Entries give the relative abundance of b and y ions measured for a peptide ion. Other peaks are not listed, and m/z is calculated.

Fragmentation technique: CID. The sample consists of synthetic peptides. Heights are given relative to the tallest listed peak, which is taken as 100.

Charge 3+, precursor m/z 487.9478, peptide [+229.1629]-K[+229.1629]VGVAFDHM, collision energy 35
(150.0583, 1) [y1]
(287.1172, 7) [y2]
(294.2177, 2) [b1^2+]
(343.7519, 2) [b2^2+]
(372.2626, 1) [b3^2+]
(402.1442, 1) [y3]
(421.7968, 6) [b4^2+]
(438.2076, 64) [y8^2+]
(457.3154, 12) [b5^2+]
(530.8496, 6) [b6^2+]
(588.3631, 100) [b7^2+]
(656.8925, 20) [b8^2+]

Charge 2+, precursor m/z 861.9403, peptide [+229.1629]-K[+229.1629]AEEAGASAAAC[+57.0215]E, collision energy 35
(308.0911, 8) [y2]
(379.1282, 2) [y3]
(450.1653, 2) [y4]
(521.2025, 2) [y5]
(522.8081, 7) [b6^2+]
(558.3267, 18) [b7^2+]
(587.4281, 7) [b1]
(601.8427, 31) [b8^2+]
(608.2344, 2) [y6]
(637.3613, 43) [b9^2+]
(658.4652, 4) [b2]
(672.8798, 100) [b10^2+]
(679.2715, 2) [y7]
(708.3984, 74) [b11^2+]
(736.2930, 3) [y8]
(787.5078, 8) [b3]
(788.4137, 36) [b12^2+]
(807.3301, 5) [y9]
(916.5504, 9) [b4]
(987.5875, 9) [b5]
(1044.6090, 3) [b6]
(1115.6461, 12) [b7]
(1202.6781, 7) [b8]
(1273.7152, 7) [b9]
(1344.7523, 9) [b10]
(1415.7894, 13) [b11]

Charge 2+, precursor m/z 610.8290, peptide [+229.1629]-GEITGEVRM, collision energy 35
(287.1917, 1) [b1]
(306.1594, 1) [y2]
(405.2278, 75) [y3]
(416.2343, 14) [b2]
(529.3184, 15) [b3]
(536.3034, 36) [b8^2+]
(591.2919, 3) [y5]
(630.3660, 7) [b4]
(687.3875, 10) [b5]
(692.3396, 4) [y6]
(805.4236, 11) [y7]
(816.4301, 100) [b6]
(915.4985, 11) [b7]
(934.4662, 3) [y8]

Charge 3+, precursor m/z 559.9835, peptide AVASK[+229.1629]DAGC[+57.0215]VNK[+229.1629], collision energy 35
(242.1499, 2) [b3]
(245.6630, 1) [y2^2+]
(295.1972, 2) [y3^2+]
(329.1819, 4) [b4]
(343.7236, 3) [b5^2+]
(375.2125, 15) [y4^2+]
(376.2757, 53) [y1]
(401.2370, 3) [b6^2+]
(403.7232, 9) [y5^2+]
(436.7556, 16) [b7^2+]
(439.2418, 11) [y6^2+]
(465.2663, 11) [b8^2+]
(490.3187, 100) [y2]
(496.7552, 11) [y7^2+]
(545.2816, 69) [b9^2+]
(589.3871, 47) [y3]
(594.8159, 39) [b10^2+]
(651.8373, 15) [b11^2+]
(675.3842, 7) [y8^2+]
(686.4398, 4) [b5]
(718.9002, 11) [y9^2+]
(749.4177, 12) [y4]
(754.4188, 17) [y10^2+]
(801.4668, 9) [b6]
(803.9530, 1) [y11^2+]
(806.4392, 28) [y5]
(872.5039, 12) [b7]
(877.4763, 2) [y6]
(929.5254, 6) [b8]
(992.5032, 4) [y7]
(1089.5560, 2) [b9]

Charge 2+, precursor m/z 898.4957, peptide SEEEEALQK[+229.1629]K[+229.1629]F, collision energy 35
(346.1245, 2) [b3]
(475.1671, 2) [b4]
(523.3442, 20) [y2]
(561.3760, 14) [y5^2+]
(596.8945, 34) [y6^2+]
(604.2097, 4) [b5]
(637.3273, 3) [b9^2+]
(661.4158, 38) [y7^2+]
(675.2468, 6) [b6]
(725.9371, 46) [y8^2+]
(788.3309, 6) [b7]
(790.4584, 38) [y9^2+]
(815.9562, 88) [b10^2+]
(854.9797, 41) [y10^2+]
(880.6021, 100) [y3]
(916.3894, 2) [b8]
(1008.6606, 27) [y4]
(1121.7446, 19) [y5]
(1192.7819, 14) [y6]
(1273.6473, 20) [b9]
(1321.8243, 4) [y7]
(1450.8669, 1) [y8]

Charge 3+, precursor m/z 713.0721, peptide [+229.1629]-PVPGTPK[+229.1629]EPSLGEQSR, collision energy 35
(390.2096, 6) [y3]
(426.2914, 24) [b2]
(519.2521, 1) [y4]
(568.3656, 9) [b7^2+]
(576.2736, 3) [y5]
(580.3656, 2) [b4]
(632.8869, 26) [b8^2+]
(680.3751, 2) [y10^2+]
(681.4133, 11) [b5]
(689.3577, 3) [y6]
(724.9293, 3) [b10^2+]
(728.9015, 22) [y11^2+]
(776.3897, 1) [y7]
(778.4661, 1) [b6]
(779.4254, 4) [y12^2+]
(781.4713, 6) [b11^2+]
(807.9361, 4) [y13^2+]
(809.9821, 5) [b12^2+]
(856.4625, 100) [y14^2+]
(873.4424, 34) [y8]
(874.5034, 33) [b13^2+]
(905.9966, 3) [y15^2+]
(938.5327, 6) [b14^2+]
(982.0486, 13) [b15^2+]
(1002.4850, 4) [y9]
(1456.7958, 2) [y11]
(1557.8434, 2) [y12]
(1711.9176, 1) [y14]

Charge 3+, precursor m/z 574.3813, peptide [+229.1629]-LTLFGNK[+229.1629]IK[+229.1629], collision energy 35
(188.6415, 3) [y1^2+]
(343.2543, 19) [b1]
(376.2757, 35) [y1]
(423.8125, 7) [y3^2+]
(444.3019, 14) [b2]
(480.8340, 14) [y4^2+]
(489.3598, 33) [y2]
(509.3447, 29) [y5^2+]
(557.3860, 14) [b3]
(582.8789, 21) [y6^2+]
(616.8920, 29) [b7^2+]
(639.4209, 29) [y7^2+]
(673.4340, 31) [b8^2+]
(689.9448, 100) [y8^2+]
(704.4544, 14) [b4]
(761.4759, 7) [b5]
(846.6177, 2) [y3]
(875.5188, 3) [b6]
(1017.6821, 6) [y5]
(1164.7505, 2) [y6]

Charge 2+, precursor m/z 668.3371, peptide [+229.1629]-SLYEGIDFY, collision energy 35
(329.1496, 15) [y2]
(430.2863, 4) [b2]
(444.1765, 25) [y3]
(557.2606, 3) [y4]
(593.3496, 26) [b3]
(614.2820, 7) [y5]
(722.3922, 15) [b4]
(743.3246, 16) [y6]
(779.4137, 12) [b5]
(892.4977, 78) [b6]
(906.3880, 1) [y7]
(1007.5247, 100) [b7]
(1154.5931, 16) [b8]

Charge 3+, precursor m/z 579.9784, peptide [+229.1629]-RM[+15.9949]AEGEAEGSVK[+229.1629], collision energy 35
(376.2757, 57) [y1]
(460.2289, 43) [b6^2+]
(475.3441, 29) [y2]
(560.2687, 100) [b8^2+]
(562.3762, 57) [y3]
(619.3976, 71) [y4]
(632.2955, 14) [b10^2+]
(681.8297, 14) [b11^2+]
(748.4402, 14) [y5]
(790.4079, 29) [b5]
(819.4774, 29) [y6]

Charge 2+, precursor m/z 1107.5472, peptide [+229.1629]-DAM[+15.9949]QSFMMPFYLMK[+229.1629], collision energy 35
(345.1971, 11) [b1]
(376.2757, 22) [y1]
(416.2343, 6) [b2]
(507.3162, 16) [y2]
(563.2697, 3) [b3]
(579.8163, 1) [y7^2+]
(620.4003, 15) [y3]
(691.3282, 5) [b4]
(762.3867, 2) [y10^2+]
(778.3603, 10) [b5]
(783.4636, 19) [y4]
(925.4287, 10) [b6]
(930.5320, 4) [y5]
(935.4523, 2) [y13^2+]
(1027.5848, 100) [y6]
(1056.4691, 28) [b7]
(1158.6252, 34) [y7]
(1187.5096, 47) [b8]
(1289.6658, 27) [y8]
(1431.6309, 4) [b10]
(1436.7341, 13) [y9]
(1523.7662, 12) [y10]
(1594.6942, 6) [b11]
(1651.8248, 6) [y11]
(1707.7782, 6) [b12]
(1798.8602, 3) [y12]
(1838.8187, 9) [b13]
(1869.8973, 5) [y13]

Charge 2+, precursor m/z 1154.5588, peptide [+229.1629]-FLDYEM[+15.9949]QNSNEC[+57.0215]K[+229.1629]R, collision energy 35
(605.3496, 100) [b3]
(692.4075, 25) [y3]
(852.3876, 100) [y11^2+]
(897.4556, 50) [b5]
(1044.4910, 25) [b6]
(1136.5680, 50) [y7]
(1703.7678, 50) [y11]

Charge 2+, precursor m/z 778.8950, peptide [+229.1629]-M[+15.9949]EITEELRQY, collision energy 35
(310.1397, 3) [y2]
(377.2056, 4) [b1]
(466.2408, 5) [y3]
(506.2482, 10) [b2]
(526.2745, 1) [y8^2+]
(579.3250, 100) [y4]
(619.3323, 10) [b3]
(624.3288, 33) [b8^2+]
(688.3581, 34) [b9^2+]
(708.3675, 29) [y5]
(720.3799, 5) [b4]
(837.4101, 8) [y6]
(849.4225, 17) [b5]
(938.4578, 19) [y7]
(978.4651, 55) [b6]
(1051.5419, 25) [y8]
(1091.5492, 9) [b7]
(1180.5845, 15) [y9]
(1247.6503, 1) [b8]